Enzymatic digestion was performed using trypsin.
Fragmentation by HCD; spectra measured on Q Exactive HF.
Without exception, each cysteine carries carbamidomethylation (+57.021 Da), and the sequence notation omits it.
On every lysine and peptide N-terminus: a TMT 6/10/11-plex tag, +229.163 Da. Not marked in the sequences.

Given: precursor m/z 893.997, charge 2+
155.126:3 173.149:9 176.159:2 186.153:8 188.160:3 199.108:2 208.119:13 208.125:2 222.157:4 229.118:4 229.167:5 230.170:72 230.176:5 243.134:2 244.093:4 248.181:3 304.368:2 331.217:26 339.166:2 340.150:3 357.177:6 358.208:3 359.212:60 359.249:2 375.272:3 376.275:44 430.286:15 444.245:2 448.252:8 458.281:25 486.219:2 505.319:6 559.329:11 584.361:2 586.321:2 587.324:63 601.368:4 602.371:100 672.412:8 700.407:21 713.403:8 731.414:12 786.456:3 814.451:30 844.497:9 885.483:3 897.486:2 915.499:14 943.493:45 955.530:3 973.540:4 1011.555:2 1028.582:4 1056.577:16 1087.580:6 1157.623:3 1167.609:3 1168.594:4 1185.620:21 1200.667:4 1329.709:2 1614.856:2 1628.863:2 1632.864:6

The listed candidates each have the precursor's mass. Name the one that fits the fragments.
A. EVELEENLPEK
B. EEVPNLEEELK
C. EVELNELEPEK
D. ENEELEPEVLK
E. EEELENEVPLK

C.

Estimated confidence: 99%
Peak labels: y1 at 376.275 | y2 at 505.319 | y3 at 602.371 | y4 at 731.414 | y5 at 844.497 | y6 at 973.540 | y7 at 1087.580 | y8 at 1200.667 | y9 at 1329.709 | b1 at 359.212 | b2 at 458.281 | b3 at 587.324 | b4 at 700.407 | b5 at 814.451 | b6 at 943.493 | b7 at 1056.577 | b8 at 1185.620 | y1-NH3 at 359.249 | y3-H2O at 584.361 | y4-H2O at 713.403 | y6-H2O at 955.530 | b8-H2O at 1167.609 | b8-NH3 at 1168.594 | a1 at 331.217 | a2 at 430.286 | a3 at 559.329 | a4 at 672.412 | a5 at 786.456 | a6 at 915.499 | a7 at 1028.582 | a8 at 1157.623 | precursor-NH3++ at 885.483 | int. VE at 229.118 | int. EL at 243.134 | int. NE at 244.093 | int. ELN-H2O at 339.166 | int. ELN at 357.177 | int. ELNE at 486.219 | whole tag at 230.170